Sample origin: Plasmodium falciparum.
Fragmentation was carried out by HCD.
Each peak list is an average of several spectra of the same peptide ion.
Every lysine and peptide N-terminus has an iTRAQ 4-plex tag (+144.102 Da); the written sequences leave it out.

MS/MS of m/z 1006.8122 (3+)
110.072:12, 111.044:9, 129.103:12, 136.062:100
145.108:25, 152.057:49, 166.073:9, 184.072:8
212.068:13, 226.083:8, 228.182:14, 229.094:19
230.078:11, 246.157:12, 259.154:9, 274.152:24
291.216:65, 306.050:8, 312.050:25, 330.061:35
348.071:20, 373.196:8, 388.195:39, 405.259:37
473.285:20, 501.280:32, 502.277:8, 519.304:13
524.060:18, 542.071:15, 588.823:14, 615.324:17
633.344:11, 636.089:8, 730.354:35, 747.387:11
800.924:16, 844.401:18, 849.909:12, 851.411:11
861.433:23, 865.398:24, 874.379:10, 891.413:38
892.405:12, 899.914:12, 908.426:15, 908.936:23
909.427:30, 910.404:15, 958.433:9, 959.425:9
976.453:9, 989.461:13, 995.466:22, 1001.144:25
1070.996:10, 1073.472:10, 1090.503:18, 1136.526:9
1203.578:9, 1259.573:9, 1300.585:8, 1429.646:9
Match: ENINDNNNNNKENINDNNNNNK
Conf.: 0.99
Calculated mass: 3017.4149 Da
Intensity explained: 53%
Stretches of unproven order: N8-E12
Peak annotations:
110.072:12 unassigned, 111.044:9 unassigned, 129.103:12 unassigned, 136.062:100 unassigned
145.108:25 tag ion, 152.057:49 unassigned, 166.073:9 unassigned, 184.072:8 unassigned
212.068:13 unassigned, 226.083:8 unassigned, 228.182:14 unassigned, 229.094:19 internal NN
230.078:11 internal ND, 246.157:12 a1, 259.154:9 unassigned, 274.152:24 b1
291.216:65 y1, 306.050:8 unassigned, 312.050:25 unassigned, 330.061:35 unassigned
348.071:20 unassigned, 373.196:8 unassigned, 388.195:39 b2, 405.259:37 y2
473.285:20 a3, 501.280:32 b3, 502.277:8 y3-NH3, 519.304:13 y3
524.060:18 unassigned, 542.071:15 unassigned, 588.823:14 unassigned, 615.324:17 b4
633.344:11 y4, 636.089:8 unassigned, 730.354:35 b5, 747.387:11 y5
800.924:16 unassigned, 844.401:18 b6, 849.909:12 unassigned, 851.411:11 b12(2+)
861.433:23 y6, 865.398:24 unassigned, 874.379:10 unassigned, 891.413:38 unassigned
892.405:12 unassigned, 899.914:12 b13-NH3(2+), 908.426:15 b13(2+), 908.936:23 b13(2+) isotope
909.427:30 b13(2+) 2nd isotope, 910.404:15 unassigned, 958.433:9 b7, 959.425:9 y7-NH3
976.453:9 y7, 989.461:13 unassigned, 995.466:22 unassigned, 1001.144:25 parent-NH3(3+)
1070.996:10 b16-NH3(2+), 1073.472:10 y8-NH3, 1090.503:18 y8, 1136.526:9 b17(2+)
1203.578:9 y9, 1259.573:9 y19(2+), 1300.585:8 unassigned, 1429.646:9 y11-NH3